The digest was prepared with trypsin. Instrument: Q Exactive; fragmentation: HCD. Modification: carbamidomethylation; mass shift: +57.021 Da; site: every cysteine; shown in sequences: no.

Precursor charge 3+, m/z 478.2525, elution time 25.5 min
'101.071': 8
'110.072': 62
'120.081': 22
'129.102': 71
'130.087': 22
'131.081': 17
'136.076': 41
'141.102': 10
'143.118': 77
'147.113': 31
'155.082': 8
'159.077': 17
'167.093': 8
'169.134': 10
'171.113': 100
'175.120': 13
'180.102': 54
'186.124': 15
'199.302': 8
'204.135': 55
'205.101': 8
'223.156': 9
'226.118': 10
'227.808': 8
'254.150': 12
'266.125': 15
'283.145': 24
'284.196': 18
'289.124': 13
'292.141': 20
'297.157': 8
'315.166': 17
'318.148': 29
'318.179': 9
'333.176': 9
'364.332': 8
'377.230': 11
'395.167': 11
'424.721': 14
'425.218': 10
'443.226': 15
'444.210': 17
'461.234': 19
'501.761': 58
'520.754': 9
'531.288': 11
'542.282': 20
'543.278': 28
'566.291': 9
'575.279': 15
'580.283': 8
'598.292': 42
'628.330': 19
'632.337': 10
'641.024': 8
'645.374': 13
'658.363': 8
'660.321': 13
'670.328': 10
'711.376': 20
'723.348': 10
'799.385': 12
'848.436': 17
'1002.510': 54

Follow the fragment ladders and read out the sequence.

The precursor appears at m/z 478.2525 with charge 3+; its neutral mass is 1431.736 Da.

Reading from the C-terminal end, the y series starts at water plus a proton (19.018):
y1 147.113: +128.095 = K
y2 204.135: +57.022 = G
y3 333.176: +129.041 = E
y4 461.234: +128.058 = Q
y5 598.292: +137.058 = H
y6 711.376: +113.084 = L/I
y7 848.436: +137.060 = H
y9 1002.510: +154.074 = maybe G + P; order not shown
From the final y ion to the full peptide (MH+): 430.23 = a stretch of undetermined residues

Reading from the N-terminal end, the b series starts at a proton (1.007):
b2 171.113: +170.106 = maybe A + V, or G + L/I; order not shown
b3 284.196: +113.083 = L/I

The complement of y 1002.510 lies 147.04 from b 284.196: M(+15.99)

Reading, N- to C-terminus: [gap 170.106]LM[+15.9949][gap 154.074]HLHQEGK (unresolved stretches are given as masses). Mass does not tell L from I, so L stands for either.

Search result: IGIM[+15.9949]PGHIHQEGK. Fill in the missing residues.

The gap of 170.106 is IG, calculated 170.106.
The gap of 154.074 is PG, calculated 154.074.
Its calculated mass is 1431.729 Da, and the precursor gives 1431.736.

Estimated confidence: 0.99
Peak labels:
- 147.11: y1 +K
- 204.14: y2 +G
- 333.18: y3 +E
- 167.09: y3(2+)
- 461.23: y4 +Q
- 598.29: y5 +H
- 711.38: y6 +I
- 848.44: y7 +H
- 424.72: y7(2+)
- 1002.51: y9 +PG
- 501.76: y9(2+)
- 575.28: y10(2+) +M[+15.9949]
- 660.32: y12(2+) +GI
- 171.11: b2 +IG
- 284.20: b3 +I
- 129.10: y1-18
- 130.09: y1-17
- 186.12: y2-18
- 315.17: y3-18
- 443.23: y4-18
- 444.21: y4-17
- 580.28: y5-18
- 543.28: y10-64(2+)
- 628.33: y12-64(2+)
- 658.36: b7-64
- 143.12: a2
- 155.08: int(PG)
- 266.13: int(HQ)
- 292.14: int(PGH)
- 318.15: int(GIM[+15.9949])
- 395.17: int(HQE)
- 542.28: int(PGHIH)
- 101.07: Imm-Q
- 110.07: Imm-H